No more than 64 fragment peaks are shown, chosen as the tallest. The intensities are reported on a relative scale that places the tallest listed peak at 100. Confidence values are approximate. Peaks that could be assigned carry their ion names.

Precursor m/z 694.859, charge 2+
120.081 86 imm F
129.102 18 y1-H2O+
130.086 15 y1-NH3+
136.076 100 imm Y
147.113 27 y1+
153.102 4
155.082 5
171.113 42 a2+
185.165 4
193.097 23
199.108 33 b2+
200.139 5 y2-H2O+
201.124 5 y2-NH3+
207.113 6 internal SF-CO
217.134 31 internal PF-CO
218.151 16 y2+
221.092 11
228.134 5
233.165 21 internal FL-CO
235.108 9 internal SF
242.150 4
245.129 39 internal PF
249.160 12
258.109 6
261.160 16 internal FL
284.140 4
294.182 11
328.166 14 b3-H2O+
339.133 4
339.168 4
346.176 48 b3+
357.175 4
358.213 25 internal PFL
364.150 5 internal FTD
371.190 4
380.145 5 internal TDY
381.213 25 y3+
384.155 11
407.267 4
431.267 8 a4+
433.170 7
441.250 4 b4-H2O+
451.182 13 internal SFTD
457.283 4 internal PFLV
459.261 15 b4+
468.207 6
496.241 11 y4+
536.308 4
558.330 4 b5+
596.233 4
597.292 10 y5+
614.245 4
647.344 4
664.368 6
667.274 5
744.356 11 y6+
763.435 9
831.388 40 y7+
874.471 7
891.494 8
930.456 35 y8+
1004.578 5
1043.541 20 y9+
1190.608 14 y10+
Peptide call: TPFLVSFTDYAK
Estimated confidence: 99%
Molecular formula: C67H97N13O19; Matched intensity: 81%; Cleavages seen: 10 of 11; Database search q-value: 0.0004; Measured neutral mass: 1387.703 Da; Order taken from the database: T1-P2

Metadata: Species listed for the study: Spodoptera frugiperda and Trichoplusia ni. Conditions of this sample: strain: Sf21; material: cells; extract: tryptic peptides, high pH reversed-phase prefractionated; method: MaxQuant Andromeda peak list, HCD FTMS. The sample was digested using trypsin. The peak lists were processed by MaxQuant, which moves fragments of known charge to their 1+ m/z.